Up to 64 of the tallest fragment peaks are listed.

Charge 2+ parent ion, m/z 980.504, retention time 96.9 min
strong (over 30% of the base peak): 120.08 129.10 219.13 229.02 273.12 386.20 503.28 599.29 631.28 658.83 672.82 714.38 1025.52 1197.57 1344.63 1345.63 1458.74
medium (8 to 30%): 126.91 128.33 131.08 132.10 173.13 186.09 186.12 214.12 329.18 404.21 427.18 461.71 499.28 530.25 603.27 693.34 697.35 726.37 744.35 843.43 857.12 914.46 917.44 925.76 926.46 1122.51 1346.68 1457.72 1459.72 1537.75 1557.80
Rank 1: KE(+57.02)LASQPDVDGFLVGGASL
Estimated probability: 0.35
Not ruled out: (+57.02)-KELASQPDVDGFLVGGASL [0.25]; K(+57.02)ELASQPDVDGFLVGGASL [0.20]; anything else [0.20]
Positional isomers that this scan does not fully resolve.
Explained peaks for the leading candidate: 120.08 immonium F, 132.10 y(1), 186.09 internal-GGA, 214.12 internal-VGG, 219.13 y(2), 273.12 internal-GGAS, 329.18 y(4)-H2O, 386.20 y(5)-H2O, 404.21 y(5), 427.18 internal-PDVD, 499.28 b(4), 503.28 y(6), 599.29 b(11)^2+, 672.82 b(12)^2+, 697.35 b(6)-NH3, 714.38 b(6), 926.46 b(8), 1025.52 b(9), 1197.57 b(11), 1344.63 b(12), 1345.63 b(12) iso1, 1457.72 b(13), 1458.74 b(13) iso1

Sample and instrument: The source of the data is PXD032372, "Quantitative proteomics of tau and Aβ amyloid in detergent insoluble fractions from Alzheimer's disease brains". The biological source of the sample is Homo sapiens. Sample details: material: frontal cortex; clinical group: Alzheimer's disease. The sample was digested using Lys-N. How were the spectra acquired? On Orbitrap Eclipse, using HCD.